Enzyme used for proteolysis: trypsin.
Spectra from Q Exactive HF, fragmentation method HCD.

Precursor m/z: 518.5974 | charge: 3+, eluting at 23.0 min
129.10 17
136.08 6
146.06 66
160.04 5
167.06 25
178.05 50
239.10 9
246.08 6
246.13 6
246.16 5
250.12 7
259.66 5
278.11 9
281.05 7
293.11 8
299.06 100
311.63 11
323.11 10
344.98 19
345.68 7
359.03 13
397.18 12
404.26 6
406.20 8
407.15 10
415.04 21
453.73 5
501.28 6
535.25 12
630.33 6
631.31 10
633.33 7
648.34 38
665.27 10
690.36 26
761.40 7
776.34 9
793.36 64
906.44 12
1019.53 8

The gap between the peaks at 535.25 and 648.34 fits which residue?
A residue mass of 113.08, that of leucine or isoleucine (L/I), matches the observed gap of 113.09.

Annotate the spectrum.
404.26 y3 +TRK, 259.66 y4(2+) +N, 633.33 y5 +D, 690.36 y6 +G, 345.68 y6(2+), 793.36 y7 +C, 397.18 y7(2+), 906.44 y8 +L, 453.73 y8(2+), 1019.53 y9 +L, 535.25 b4, 648.34 b5 +L, 129.10 y1-18, 501.28 y4-17, 776.34 y7-17, 630.33 b5-18, 631.31 b5-17, 407.15 internal NYE, 136.08 Imm-Y

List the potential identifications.
KNYELLCGDNTRK - high, 99%

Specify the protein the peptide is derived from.
Serotransferrin (TF, Q29443, Bos taurus), residues 244 to 256.

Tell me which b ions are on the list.
b4 and b5.

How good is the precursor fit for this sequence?
A theoretical m/z of 518.5962 puts the error at +2.3 ppm.